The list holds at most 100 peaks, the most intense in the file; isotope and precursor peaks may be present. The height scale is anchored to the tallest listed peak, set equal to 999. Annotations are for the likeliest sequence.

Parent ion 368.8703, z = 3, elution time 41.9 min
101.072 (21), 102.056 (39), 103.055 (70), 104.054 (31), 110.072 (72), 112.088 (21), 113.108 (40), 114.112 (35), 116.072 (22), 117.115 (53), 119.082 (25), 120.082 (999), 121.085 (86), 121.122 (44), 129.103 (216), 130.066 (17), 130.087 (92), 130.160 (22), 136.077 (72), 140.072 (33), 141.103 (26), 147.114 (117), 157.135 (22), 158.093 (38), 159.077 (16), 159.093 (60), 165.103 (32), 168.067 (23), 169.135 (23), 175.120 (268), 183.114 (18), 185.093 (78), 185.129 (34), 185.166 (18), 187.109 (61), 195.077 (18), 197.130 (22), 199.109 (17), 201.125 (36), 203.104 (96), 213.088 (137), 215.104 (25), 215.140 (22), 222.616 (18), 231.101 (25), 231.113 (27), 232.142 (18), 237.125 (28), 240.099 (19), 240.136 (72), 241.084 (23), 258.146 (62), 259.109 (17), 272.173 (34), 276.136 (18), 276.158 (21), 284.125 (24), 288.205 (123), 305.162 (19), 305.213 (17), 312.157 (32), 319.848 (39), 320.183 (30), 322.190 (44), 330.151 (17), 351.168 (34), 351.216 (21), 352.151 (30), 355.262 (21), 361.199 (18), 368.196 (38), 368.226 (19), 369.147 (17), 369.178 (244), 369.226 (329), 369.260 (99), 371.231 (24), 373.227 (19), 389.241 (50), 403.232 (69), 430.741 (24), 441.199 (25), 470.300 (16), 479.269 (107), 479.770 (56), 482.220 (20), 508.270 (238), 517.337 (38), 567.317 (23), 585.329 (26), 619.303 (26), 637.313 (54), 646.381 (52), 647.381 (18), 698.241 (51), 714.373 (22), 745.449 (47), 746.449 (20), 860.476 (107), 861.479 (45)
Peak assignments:
- 147.114: y1
- 276.158: y2
- 389.241: y3
- 517.337: y4
- 646.381: y5
- 745.449: y6
- 373.227: y6^2+
- 860.476: y7
- 430.741: y7^2+
- 479.269: y8^2+
- 319.848: y8^3+
- 129.103: y1-H2O
- 130.087: y1-NH3
- 258.146: y2-H2O
- 371.231: y3-H2O
- 312.157: internal PDV
- 441.199: internal PDVE
- 470.300: internal VEKL
- 102.056: imm. E
- 120.082: imm. F
- 121.085: imm. F M+1
- 320.183: y8^3+ M+1
- 479.770: y8^2+ M+1
- 647.381: y5 M+1
- 746.449: y6 M+1
- 861.479: y7 M+1
Peptide call: FPDVEKLEK
ID confidence: very high, 99%
Chemical formula: C51H81N11O16 | Theoretical neutral mass: 1103.5863 Da | Cleavages seen: 8 of 8 | Protein match: Dolichyl-phosphate beta-glucosyltransferase (ALG5, Q9Y673) | Protein positions: 170-178 | Organism: Homo sapiens | Order taken from the database: none

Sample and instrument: Sample species: Homo sapiens. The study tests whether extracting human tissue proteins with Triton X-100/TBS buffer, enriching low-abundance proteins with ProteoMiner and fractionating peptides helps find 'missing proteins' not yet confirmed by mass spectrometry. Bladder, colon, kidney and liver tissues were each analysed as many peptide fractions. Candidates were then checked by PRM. The sample: material: kidney tissue; method: LC-MS/MS, Q Exactive HF. The digesting enzyme was trypsin. Spectra were acquired by HCD fragmentation.